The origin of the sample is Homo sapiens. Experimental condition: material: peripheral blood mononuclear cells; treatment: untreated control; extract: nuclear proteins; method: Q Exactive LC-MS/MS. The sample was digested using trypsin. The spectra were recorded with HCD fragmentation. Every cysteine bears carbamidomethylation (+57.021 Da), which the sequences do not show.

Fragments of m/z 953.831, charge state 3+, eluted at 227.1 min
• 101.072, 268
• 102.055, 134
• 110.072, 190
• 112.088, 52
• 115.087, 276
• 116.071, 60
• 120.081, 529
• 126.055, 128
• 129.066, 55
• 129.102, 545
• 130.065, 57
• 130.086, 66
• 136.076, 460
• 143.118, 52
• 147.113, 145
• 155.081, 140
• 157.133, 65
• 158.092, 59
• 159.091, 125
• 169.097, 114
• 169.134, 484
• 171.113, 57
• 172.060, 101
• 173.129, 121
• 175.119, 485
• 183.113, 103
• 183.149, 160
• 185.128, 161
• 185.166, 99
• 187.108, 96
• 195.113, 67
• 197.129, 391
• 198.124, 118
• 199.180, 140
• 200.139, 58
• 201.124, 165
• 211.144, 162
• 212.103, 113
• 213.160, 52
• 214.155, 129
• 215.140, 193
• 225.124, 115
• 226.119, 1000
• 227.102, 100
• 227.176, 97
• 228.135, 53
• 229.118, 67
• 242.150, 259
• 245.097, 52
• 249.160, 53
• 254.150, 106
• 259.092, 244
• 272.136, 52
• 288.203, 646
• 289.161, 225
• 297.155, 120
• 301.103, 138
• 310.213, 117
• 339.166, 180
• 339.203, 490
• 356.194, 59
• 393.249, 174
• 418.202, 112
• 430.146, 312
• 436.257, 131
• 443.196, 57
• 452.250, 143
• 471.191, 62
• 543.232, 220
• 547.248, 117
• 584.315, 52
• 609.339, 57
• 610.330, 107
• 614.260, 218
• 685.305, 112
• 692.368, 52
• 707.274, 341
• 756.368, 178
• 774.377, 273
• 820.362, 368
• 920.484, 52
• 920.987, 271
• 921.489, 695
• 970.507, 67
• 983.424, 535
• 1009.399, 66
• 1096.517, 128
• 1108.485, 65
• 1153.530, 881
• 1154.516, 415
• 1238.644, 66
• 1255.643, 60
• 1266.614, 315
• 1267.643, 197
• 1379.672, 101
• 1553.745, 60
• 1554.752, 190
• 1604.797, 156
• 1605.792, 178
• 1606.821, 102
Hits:
* QLNLSAM[+15.9949]PVLTAPQLIGLYICEENR (confident)
Modifications: oxidation on M7 | Chemical formula: C125H207N33O39S2 | Calculated mass: 2858.4670 Da | Intensity explained: 38% | Backbone bonds with an ion: 15 of 24 | Protein: Nuclear pore complex protein Nup133 (NUP133, Q8WUM0) | Taxon: Homo sapiens | Precursor neutral mass: 2858.471 Da | Residues whose order the peaks leave open: Q1-L2, L4-M7, P8-V9, L10-A12, P13-L15
Ions assigned: y1 = 175.119, y2 = 289.161, y3 = 418.202, y4 = 547.248, y5 = 707.274, y6 = 820.362, y7 = 983.424, y8 = 1096.517, y9 = 1153.530, y10 = 1266.614, y13 = 1604.797, b2 = 242.150, b3 = 356.194, b7 = 774.377, b9 = 970.507, y1-NH3 = 158.092, y2-NH3 = 272.136, b2-NH3 = 225.124, b3-NH3 = 339.166, b4-NH3 = 452.250, b6-H2O = 609.339, b6-NH3 = 610.330, b7-H2O = 756.368, b12-NH3 = 1238.644, a1 = 101.072, a2 = 214.155, int. APQ = 297.155, int. PVL = 310.213, int. PQL = 339.203, immonium E = 102.055, immonium R-NH3 = 112.088, immonium Y = 136.076, y13 13C = 1605.792